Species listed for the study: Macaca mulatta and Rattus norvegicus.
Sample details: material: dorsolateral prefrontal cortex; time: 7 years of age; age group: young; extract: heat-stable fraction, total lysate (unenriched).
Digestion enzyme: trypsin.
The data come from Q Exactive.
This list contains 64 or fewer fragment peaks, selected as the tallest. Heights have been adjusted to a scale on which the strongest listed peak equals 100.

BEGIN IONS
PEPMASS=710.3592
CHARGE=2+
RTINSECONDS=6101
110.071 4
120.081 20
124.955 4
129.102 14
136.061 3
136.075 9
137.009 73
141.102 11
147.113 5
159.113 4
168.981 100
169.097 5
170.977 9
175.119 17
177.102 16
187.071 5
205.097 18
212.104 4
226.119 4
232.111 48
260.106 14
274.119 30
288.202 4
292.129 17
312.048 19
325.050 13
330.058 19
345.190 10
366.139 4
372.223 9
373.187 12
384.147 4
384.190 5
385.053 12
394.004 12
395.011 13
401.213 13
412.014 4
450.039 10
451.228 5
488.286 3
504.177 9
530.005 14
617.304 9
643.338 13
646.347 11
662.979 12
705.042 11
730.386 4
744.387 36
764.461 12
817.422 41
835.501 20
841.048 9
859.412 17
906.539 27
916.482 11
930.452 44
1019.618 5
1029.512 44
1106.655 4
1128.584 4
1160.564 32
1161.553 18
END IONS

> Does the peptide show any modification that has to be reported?
Yes, the following: deamidation on Q12.

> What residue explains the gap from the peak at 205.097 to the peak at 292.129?
The spacing of 87.032 matches serine (S), whose residue mass is 87.032.

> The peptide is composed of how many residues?
The peptide is 13 residues long.

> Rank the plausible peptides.
GFSVVADTPELQ[+0.9840]R [high, 95%]

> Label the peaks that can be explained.
y8 930.452
y9 1029.512
y6 744.387
b3-H2O 274.119
immonium F 120.081
b2 205.097
y7 859.412
b3 292.129
y1 175.119
a2 177.102
y5 643.338
b4-H2O 373.187
y10 1128.584

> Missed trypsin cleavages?
None.

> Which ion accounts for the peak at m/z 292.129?
The annotation at m/z 292.129 is b3, which stands for the first 3 residues (GFS), charge 1+.

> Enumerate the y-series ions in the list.
y1, y5, y6, y7, y8, y9 and y10.